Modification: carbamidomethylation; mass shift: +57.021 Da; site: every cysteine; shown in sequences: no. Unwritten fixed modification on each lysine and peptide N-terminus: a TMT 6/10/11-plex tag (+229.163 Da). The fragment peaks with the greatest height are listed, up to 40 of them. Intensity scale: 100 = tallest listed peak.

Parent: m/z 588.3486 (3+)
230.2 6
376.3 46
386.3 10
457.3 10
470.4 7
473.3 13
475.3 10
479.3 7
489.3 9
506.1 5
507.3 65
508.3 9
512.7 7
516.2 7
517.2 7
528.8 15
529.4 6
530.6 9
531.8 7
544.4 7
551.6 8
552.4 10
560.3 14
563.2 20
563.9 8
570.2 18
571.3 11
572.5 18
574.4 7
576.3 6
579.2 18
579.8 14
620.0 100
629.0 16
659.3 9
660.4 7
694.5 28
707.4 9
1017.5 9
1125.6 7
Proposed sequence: IIGDESIVSLMK (prob. 0.90)
Chemical formula: C73[13C]8H141N15[15N]2O23S; Mass error: -4.3 ppm; Matched intensity: 59%; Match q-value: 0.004; Protein's organism: Rattus norvegicus; Neutral mass: 1762.024 Da; Specificity: one end was not made by the enzyme
Peak identities: 376.3 is y1 +K; 507.3 is y2 +M; 707.4 is y4 +SL; 479.3 is b7++; 528.8 is b8++ +V; 572.5 is b9++ +S; 629.0 is b10++ +L; 694.5 is b11++ +M; 489.3 is y2-H2O; 470.4 is b7-H2O++; 1125.6 is b9-H2O; 563.2 is b9-H2O++; 620.0 is b10-H2O++ or y3; 508.3 is y2 iso1

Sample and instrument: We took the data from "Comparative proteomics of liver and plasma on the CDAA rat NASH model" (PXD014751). Sample organism: Rattus norvegicus. Sample conditions: strain: Han Wistar (RjHan:WI); time: 12 weeks on diet; diet: CDAA and CSAA animals mixed in one TMT plex. Proteins were subjected to digestion with trypsin. Spectra were recorded on Orbitrap Fusion Lumos using CID fragmentation. Fragment tolerance: 0.5 m/z.